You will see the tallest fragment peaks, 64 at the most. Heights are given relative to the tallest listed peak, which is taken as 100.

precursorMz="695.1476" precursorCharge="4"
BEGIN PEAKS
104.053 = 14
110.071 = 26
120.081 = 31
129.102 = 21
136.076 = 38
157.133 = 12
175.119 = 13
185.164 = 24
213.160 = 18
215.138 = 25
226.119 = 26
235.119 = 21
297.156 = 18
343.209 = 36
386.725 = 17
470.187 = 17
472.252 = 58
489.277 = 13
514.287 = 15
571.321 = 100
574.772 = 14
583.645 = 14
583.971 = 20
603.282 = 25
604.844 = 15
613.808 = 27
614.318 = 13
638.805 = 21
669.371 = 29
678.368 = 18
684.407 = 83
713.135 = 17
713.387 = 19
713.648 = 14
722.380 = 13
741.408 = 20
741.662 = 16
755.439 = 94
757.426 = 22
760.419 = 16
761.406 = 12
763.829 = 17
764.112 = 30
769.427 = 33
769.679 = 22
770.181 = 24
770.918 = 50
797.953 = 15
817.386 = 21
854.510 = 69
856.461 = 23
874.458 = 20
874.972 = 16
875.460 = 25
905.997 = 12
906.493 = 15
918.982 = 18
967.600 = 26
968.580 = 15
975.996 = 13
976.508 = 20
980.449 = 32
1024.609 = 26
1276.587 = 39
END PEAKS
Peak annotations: y_1 175.119; b_2 215.138; y_3 343.209; y_4 472.252; y_5 571.321; b_12-H2O++ 604.844; b_13-H2O++ 669.371; b_13++ 678.368; y_6 684.407; y_7 755.439; y_8 854.510; b_17++ 856.461; b_18++ 905.997; b_18++ isotope 906.493; y_9 967.600; b_10 1024.609
Call: ITDLKLPSGVTTELAGDVIVAIVEAPR, probability 90%
PTMs: none; Error: +1.0 ppm; Bonds covered: 12 of 26; From protein: Large ribosomal subunit protein bL25 (rplY, B2UL21); Location: 158-184

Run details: Sample origin: Akkermansia muciniphila ATCC BAA-835. The sample: strain: MucT (ATCC BAA-835); material: cells; medium: basal medium; treatment: vehicle control; time: 21 h. Peptides were produced with trypsin as the protease. Instrument and fragmentation method: Orbitrap Exploris 480, HCD.